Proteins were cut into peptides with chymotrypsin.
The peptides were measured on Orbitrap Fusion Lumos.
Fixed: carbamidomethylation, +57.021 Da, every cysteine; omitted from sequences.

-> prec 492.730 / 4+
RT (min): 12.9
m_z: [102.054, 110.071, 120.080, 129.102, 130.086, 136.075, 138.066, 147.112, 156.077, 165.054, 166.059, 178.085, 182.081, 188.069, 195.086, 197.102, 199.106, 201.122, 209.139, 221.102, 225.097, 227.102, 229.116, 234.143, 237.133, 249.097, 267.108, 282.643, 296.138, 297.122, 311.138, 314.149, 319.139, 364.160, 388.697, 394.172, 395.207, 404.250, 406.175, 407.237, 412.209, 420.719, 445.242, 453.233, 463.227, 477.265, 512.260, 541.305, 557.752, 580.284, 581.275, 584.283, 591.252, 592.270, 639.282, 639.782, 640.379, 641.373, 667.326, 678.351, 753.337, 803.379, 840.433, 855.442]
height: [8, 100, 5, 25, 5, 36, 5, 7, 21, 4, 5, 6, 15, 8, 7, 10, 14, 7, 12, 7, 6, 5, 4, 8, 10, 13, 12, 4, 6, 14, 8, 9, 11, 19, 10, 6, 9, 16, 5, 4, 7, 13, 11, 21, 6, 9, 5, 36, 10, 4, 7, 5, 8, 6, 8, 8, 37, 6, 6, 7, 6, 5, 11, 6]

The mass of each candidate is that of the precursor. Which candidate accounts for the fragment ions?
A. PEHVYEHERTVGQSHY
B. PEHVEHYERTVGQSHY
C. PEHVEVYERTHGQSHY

Answer: C
Per candidate, the matched b and y ions number 9 for A, 10 for B and 12 for C.

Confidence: 99%
Labelled peaks: 110.071: imm. H, 136.075: imm. Y, 364.160: b3, 182.081: y1, 199.106: a2, 319.139: y2, 557.752: y9++, 639.782: y10++ iso1, 102.054: imm. E, 591.252: y5, 639.282: y10++, 581.275: y14+++, 463.227: b4, 592.270: b5, 753.337: y12++, 227.102: b2, 406.175: y3